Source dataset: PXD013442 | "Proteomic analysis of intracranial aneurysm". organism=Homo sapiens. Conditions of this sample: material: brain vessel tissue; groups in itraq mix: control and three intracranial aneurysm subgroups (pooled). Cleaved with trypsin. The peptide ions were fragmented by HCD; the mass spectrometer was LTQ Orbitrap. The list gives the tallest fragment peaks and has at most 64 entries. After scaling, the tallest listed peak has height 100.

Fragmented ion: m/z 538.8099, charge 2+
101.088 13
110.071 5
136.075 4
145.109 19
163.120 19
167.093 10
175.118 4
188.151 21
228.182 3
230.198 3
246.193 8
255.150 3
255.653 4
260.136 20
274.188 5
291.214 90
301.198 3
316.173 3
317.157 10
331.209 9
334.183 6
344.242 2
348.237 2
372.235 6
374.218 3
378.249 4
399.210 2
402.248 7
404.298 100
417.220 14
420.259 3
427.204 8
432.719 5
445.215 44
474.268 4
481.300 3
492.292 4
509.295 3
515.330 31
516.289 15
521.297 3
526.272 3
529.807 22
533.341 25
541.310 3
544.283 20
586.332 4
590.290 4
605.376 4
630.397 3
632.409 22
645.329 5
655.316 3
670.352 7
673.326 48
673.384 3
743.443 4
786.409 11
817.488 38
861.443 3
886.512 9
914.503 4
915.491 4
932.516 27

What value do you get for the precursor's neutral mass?
The value is 1075.605 Da, the product of (m/z − 1.00728) and 2.

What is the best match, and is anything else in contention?
[+144.1021]-N[+0.9840]GQVEIK[+144.1021] (very strong, 99%)

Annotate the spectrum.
{"404.30": "y2", "291.21": "y1", "673.33": "b5", "445.22": "b3", "817.49": "y6", "515.33": "y3-H2O", "533.34": "y3", "632.41": "y4", "529.81": "prec-H2O++", "544.28": "b4", "260.14": "b1", "145.11": "tag ion", "516.29": "a4", "417.22": "a3", "786.41": "b6", "317.16": "b2", "427.20": "b3-H2O", "645.33": "a5", "274.19": "y1-NH3", "743.44": "y5-NH3", "526.27": "b4-H2O", "655.32": "b5-H2O"}

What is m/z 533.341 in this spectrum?
mz=533.341; ion=y3; description=the last 3 residues (EIK), charge 1+

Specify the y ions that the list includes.
y1, y2, y3, y4 and y6.